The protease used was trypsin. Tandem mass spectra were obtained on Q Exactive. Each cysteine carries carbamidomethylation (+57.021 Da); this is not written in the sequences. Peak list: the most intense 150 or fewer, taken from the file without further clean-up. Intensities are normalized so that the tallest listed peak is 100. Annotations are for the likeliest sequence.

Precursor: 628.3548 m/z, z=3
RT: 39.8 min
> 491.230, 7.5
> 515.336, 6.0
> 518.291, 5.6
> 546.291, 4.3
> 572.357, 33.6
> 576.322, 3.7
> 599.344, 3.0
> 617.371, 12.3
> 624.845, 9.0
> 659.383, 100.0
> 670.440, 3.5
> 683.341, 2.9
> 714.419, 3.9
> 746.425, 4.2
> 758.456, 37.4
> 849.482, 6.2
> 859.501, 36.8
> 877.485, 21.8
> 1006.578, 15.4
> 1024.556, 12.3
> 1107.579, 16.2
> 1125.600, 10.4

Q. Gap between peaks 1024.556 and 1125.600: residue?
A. The separation is 101.044, consistent with threonine (T) at residue mass 101.048.

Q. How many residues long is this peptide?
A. 16 residues long.

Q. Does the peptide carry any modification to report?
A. No, nothing to report.

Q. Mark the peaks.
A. y_4 at 515.34; y_5 +G at 572.36; y_6 +S at 659.38; y_7 +V at 758.46; y_8 +T at 859.50; y_9 +F at 1006.58; b_5 at 617.37; b_6 +P at 714.42; b_7 +Y at 877.49; b_8 +F at 1024.56; b_9 +T at 1125.60; y_10-H2O^2 at 576.32; y_11-H2O^2 at 624.85; b_9-H2O at 1107.58

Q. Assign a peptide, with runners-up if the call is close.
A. VKFEIPYFTVSGIQVR
Assignment confidence: 99%

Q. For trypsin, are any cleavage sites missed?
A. Cleavage did not occur after K2; the total is 1.

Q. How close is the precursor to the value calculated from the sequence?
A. The calculated m/z comes out at 628.3524, for an error of +3.9 ppm.

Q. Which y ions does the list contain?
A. y4, y5, y6, y7, y8 and y9.